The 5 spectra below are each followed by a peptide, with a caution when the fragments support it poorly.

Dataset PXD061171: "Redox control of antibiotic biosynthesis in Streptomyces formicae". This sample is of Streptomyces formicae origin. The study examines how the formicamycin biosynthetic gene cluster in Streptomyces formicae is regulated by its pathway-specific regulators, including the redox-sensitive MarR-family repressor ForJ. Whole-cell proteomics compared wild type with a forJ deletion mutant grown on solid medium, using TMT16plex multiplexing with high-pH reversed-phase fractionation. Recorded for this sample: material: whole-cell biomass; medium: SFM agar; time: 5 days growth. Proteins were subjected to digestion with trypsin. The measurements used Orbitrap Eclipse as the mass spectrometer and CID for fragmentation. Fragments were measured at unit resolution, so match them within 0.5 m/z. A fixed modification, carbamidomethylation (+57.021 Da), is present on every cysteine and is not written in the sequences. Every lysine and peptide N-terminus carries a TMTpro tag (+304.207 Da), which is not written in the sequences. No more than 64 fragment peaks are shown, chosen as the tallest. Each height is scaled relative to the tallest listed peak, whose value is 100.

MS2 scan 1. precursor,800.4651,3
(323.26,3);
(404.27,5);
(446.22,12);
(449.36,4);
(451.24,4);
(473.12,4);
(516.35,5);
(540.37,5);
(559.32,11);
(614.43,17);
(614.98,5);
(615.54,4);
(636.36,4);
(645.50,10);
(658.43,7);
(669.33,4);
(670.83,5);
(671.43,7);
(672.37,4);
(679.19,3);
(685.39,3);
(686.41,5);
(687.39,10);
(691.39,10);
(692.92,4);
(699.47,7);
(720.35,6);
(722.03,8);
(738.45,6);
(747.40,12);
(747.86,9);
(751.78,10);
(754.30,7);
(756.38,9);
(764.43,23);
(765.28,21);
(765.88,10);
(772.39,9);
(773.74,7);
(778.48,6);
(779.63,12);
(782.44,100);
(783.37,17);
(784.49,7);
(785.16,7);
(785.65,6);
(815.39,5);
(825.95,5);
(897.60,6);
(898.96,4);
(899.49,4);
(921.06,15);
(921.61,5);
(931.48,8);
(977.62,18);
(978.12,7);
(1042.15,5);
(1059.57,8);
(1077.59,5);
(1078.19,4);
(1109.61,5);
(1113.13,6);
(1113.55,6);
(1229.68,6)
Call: VPLLGICLGLQCIVIEAAR [50%]; else VPLLGLCLGLQCIVIEAAR [50%]
Identified fragments for the first candidate: y4 (446.22); y5 (559.32); y6 (658.43); y8 (931.48); y9 (1059.57); y11 (1229.68); y13^2+ (751.78); b1 (404.27); b3 (614.43); b6 (897.60); b14^2+ (921.06); b15^2+ (977.62); b16^2+ (1042.15); b17^2+ (1077.59); b18^2+ (1113.13); a4 (699.47)

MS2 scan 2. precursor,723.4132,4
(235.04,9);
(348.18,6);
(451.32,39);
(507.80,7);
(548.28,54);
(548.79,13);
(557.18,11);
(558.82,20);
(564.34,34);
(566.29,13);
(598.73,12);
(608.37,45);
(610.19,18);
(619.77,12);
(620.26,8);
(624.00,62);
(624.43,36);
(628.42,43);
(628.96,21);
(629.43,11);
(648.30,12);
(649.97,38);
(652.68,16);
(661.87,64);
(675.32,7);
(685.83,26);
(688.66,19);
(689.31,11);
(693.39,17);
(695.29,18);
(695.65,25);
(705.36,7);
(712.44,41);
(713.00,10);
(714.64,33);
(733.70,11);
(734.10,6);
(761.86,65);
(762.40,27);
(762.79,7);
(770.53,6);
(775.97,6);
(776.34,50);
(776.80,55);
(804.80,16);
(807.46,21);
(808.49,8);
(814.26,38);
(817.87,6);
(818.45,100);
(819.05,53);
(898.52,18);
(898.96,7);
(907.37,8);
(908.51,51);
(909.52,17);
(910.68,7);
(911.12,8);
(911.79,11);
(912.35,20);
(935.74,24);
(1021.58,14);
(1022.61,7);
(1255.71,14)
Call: RGEYLGDTVQVIPHITNEIK [99%]
Identified fragments: y1 (451.32); y2 (564.34); y3 (693.39); y4 (807.46); y5 (908.51); y6 (1021.58); y8 (1255.71); y8^2+ (628.42); y13^2+ (898.52); b7^2+ (548.28); b8^2+ (598.73); b9^2+ (648.30); b10^2+ (712.44); b11^2+ (761.86); b12^2+ (818.45); b14^2+ (935.74); b14^3+ (624.00); b15^3+ (661.87); b16^3+ (695.65); b17^3+ (733.70); b18^3+ (776.80); b19^3+ (814.26); y3-H2O (675.32); y4 isotope (808.49); y5 isotope (909.52); y6 isotope (1022.61)

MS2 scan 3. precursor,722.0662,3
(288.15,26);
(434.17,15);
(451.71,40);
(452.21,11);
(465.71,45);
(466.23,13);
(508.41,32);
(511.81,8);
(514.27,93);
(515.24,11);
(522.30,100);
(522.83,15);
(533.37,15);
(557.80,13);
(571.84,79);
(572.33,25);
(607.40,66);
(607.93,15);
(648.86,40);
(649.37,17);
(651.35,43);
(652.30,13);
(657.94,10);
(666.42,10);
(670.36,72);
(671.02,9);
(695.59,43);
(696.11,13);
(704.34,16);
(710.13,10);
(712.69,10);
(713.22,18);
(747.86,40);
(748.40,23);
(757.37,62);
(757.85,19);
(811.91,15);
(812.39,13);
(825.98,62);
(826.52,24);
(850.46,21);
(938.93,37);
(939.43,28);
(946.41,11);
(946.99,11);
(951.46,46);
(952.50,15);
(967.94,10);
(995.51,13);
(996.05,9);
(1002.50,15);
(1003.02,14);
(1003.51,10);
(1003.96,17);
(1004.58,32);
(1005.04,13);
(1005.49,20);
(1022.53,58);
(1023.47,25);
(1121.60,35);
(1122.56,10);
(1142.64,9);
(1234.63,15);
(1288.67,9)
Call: EVHPYLVATQAHPELR [99%]
Identified fragments: y2 (288.15); y4 (514.27); y5 (651.35); y7 (850.46); y8 (951.46); y9 (1022.53); y9^2+ (511.81); y10 (1121.60); y11 (1234.63); y13^2+ (747.86); b1 (434.17); b2 (533.37); b3 (670.36); b5^2+ (465.71); b6^2+ (522.30); b7 (1142.64); b7^2+ (571.84); b8^2+ (607.40); b9^2+ (657.94); b11^2+ (757.37); b12^2+ (825.98); b14^2+ (938.93); b15^2+ (995.51); y6-H2O (704.34); b9-H2O^2+ (648.86); y5 isotope (652.30); y8 isotope (952.50); y9 isotope (1023.47); y10 isotope (1122.56)

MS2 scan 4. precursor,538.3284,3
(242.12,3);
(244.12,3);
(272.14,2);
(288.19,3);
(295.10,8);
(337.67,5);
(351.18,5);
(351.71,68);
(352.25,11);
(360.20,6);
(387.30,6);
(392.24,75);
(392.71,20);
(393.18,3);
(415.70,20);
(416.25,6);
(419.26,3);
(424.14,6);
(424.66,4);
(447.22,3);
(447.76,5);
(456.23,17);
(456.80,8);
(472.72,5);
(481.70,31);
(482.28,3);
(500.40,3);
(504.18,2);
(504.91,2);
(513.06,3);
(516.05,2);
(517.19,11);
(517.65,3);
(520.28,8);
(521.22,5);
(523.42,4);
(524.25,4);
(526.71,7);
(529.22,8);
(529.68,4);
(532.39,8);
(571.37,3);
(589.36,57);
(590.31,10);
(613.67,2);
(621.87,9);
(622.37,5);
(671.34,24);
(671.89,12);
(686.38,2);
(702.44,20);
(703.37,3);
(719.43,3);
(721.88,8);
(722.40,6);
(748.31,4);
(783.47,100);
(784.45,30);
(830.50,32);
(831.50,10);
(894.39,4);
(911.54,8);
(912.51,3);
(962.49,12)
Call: NIGIQPDAIVLR [99%]
Identified fragments: y2 (288.19); y3 (387.30); y4 (500.40); y6 (686.38); y7 (783.47); y7^2+ (392.24); y8 (911.54); y8^2+ (456.23); b1 (419.26); b2 (532.39); b3 (589.36); b4 (702.44); b4^2+ (351.71); b5 (830.50); b3 isotope (590.31); b4 isotope (703.37); y7 isotope (784.45); b5 isotope (831.50); y8 isotope (912.51)

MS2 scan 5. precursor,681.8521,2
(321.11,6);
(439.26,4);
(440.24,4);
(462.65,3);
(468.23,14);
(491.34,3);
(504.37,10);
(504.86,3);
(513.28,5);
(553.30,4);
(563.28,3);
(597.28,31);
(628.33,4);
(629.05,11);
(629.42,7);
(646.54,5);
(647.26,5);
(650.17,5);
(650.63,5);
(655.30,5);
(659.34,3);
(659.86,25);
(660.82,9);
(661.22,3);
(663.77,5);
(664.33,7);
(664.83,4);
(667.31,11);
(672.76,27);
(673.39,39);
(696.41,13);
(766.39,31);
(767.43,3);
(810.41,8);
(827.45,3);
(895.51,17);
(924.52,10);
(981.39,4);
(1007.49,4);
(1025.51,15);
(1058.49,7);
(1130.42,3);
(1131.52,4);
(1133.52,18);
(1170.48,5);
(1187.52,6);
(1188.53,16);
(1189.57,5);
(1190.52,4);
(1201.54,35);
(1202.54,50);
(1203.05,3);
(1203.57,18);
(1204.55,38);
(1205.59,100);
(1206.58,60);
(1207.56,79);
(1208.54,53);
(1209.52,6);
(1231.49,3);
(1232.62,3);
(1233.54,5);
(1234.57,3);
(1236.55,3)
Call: YEVNNTYR [99%]
Identified fragments: y3 (439.26); y4 (553.30); y5 (667.31); y6 (766.39); y7 (895.51); b1 (468.23); b2 (597.28); b3 (696.41); b4 (810.41); b5 (924.52); b6 (1025.51); b7 (1188.53); y2-NH3 (321.11); b6-H2O (1007.49); b7-H2O (1170.48); a1 (440.24); parent-H2O^2+ (672.76); y6 isotope (767.43); b7 isotope (1189.57)